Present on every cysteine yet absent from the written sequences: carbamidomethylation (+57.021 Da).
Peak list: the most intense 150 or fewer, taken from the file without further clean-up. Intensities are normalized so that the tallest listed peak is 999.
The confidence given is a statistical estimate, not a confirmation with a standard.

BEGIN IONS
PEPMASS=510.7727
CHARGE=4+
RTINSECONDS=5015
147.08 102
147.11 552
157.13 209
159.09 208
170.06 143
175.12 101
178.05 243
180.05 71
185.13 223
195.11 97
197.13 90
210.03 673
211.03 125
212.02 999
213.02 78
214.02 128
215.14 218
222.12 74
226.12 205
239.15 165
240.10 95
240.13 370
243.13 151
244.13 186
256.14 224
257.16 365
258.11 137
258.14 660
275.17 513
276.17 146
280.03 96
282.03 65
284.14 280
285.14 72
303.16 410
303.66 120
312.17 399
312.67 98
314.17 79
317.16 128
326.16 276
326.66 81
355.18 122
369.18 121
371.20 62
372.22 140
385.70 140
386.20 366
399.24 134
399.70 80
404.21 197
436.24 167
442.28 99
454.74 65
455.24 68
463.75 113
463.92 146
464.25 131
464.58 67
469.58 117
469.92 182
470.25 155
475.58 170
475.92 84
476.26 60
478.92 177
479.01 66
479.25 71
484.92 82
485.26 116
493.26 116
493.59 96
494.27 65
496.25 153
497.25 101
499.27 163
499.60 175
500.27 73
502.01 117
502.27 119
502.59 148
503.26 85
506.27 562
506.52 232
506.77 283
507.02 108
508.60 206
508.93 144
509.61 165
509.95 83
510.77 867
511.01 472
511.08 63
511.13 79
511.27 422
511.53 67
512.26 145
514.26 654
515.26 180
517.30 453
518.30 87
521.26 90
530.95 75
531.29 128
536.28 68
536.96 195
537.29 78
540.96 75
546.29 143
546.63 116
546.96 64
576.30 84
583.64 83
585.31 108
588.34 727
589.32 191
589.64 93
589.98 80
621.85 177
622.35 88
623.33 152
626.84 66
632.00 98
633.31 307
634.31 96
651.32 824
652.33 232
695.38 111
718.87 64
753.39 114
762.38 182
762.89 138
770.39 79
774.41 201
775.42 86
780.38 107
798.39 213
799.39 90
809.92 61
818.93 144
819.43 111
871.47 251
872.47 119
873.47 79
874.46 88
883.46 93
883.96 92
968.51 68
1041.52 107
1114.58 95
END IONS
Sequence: ELRDHFKDKPWALEQK
Match probability: 99%
Modifications: none
Molecular formula: C93H142N26O26
Calculated monoisotopic mass: 2039.0589 Da
Share of listed intensity explained: 61%
Species: Leishmania tarentolae
Neutral mass: 2039.062 Da
Stretches of unproven order: E1-L2
Interpreted peaks:
- y1, 147.11
- int AL-28, 157.13
- imm. W, 159.09
- int AL, 185.13
- a2, 215.14
- int EQ-18, 240.10
- b2, 243.13
- int KD, 244.13
- int PW-28, 256.14
- y2-18, 257.16
- int EQ, 258.11
- y2-17, 258.14
- y2, 275.17
- int FK, 276.17
- int PW, 284.14
- int HF, 285.14
- int ALE, 314.17
- b5-18^2, 317.16
- b5^2, 326.16
- b5^2 isotope, 326.66
- int PWA, 355.18
- int LEQ, 371.20
- int KDK, 372.22
- y3-18, 386.20
- b3, 399.24
- b6^2, 399.70
- y3, 404.21
- y7^2, 436.24
- b7-18^2, 454.74
- b7-18^2 isotope, 455.24
- b7^2, 463.75
- y11^3, 463.92
- y11^3 isotope, 464.25
- y11^3 2nd isotope, 464.58
- b11^3, 484.92
- b11^3 isotope, 485.26
- b4-18, 496.25
- prec-18^4, 506.27
- prec-17^4, 506.52
- prec-17^4 isotope, 506.77
- prec-17^4 2nd isotope, 507.02
- b12^3, 508.60
- b12^3 isotope, 508.93
- prec^4, 510.77
- b4, 514.26
- b4 isotope, 515.26
- y4, 517.30
- y4 isotope, 518.30
- b8^2, 521.26
- b13^3, 546.29
- b13^3 isotope, 546.63
- b13^3 2nd isotope, 546.96
- b9-18^2, 576.30
- b9^2, 585.31
- y5, 588.34
- y10^2, 621.85
- y10^2 isotope, 622.35
- a5, 623.33
- b15^3, 632.00
- b5-18, 633.31
- b5-18 isotope, 634.31
- b5, 651.32
- b5 isotope, 652.33
- y11^2, 695.38
- b12-18^2, 753.39
- b12^2, 762.38
- a6, 770.39
- y6, 774.41
- y6 isotope, 775.42
- b6-18, 780.38
- b6, 798.39
- b6 isotope, 799.39
- b13-18^2, 809.92
- b13^2, 818.93
- b13^2 isotope, 819.43
- y7, 871.47
- y7 isotope, 872.47
- b14-18^2, 874.46
- b14^2, 883.46
- b14^2 isotope, 883.96
- b8, 1041.52
- y9, 1114.58

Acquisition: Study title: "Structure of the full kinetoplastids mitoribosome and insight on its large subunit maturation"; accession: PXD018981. Organisms in this study: Leishmania tarentolae and Trypanosoma cruzi cruzi. The digest was prepared with trypsin. Tandem mass spectra were obtained on Q Exactive by means of HCD fragmentation.